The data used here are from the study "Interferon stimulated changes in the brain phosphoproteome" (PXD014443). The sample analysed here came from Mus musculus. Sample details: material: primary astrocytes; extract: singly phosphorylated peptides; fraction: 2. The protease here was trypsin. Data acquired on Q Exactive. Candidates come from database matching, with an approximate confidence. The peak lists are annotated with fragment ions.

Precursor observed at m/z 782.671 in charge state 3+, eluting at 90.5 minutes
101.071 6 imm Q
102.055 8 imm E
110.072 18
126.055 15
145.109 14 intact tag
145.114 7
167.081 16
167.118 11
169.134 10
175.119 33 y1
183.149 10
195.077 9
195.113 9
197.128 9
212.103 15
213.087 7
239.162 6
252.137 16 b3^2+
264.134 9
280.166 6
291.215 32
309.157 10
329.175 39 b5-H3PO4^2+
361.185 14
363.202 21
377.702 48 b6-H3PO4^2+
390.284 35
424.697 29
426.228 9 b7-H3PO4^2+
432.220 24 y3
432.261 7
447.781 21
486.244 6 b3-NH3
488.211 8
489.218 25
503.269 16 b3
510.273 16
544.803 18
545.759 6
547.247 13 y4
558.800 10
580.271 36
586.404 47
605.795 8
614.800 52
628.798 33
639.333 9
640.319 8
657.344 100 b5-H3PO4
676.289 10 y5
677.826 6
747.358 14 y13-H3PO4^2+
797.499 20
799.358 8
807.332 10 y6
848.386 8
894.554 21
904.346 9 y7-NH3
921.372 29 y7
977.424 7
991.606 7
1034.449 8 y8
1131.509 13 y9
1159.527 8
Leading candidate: (+144.10)-SRDAT(+79.97)PPVS(+79.97)PINMEDQER - 99%
Explained intensity: 38%
Backbone bonds with an ion: 9 of 17
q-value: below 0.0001
Protein: Transcription factor JunB (Junb, P09450)
Position in protein: 248-265
Order not fixed by the main ion series: S1-D3, A4-S9, Q16-E17